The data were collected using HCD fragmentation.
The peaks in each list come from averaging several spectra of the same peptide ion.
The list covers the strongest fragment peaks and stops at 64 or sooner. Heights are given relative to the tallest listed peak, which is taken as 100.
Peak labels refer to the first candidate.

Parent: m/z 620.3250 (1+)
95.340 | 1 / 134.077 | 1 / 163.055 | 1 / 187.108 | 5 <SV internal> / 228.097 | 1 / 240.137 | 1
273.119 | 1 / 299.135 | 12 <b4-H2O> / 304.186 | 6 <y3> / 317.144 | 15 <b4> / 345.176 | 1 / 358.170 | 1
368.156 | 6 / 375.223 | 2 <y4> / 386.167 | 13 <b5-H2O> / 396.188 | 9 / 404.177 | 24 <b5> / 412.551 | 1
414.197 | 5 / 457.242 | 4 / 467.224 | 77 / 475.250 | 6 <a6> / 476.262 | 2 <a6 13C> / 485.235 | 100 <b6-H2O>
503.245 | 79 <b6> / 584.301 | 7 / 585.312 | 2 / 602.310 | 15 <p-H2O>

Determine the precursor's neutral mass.
Using (m/z − 1.00728) × 1, the mass is 619.318 Da.

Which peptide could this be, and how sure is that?
SGTASVV [near certain]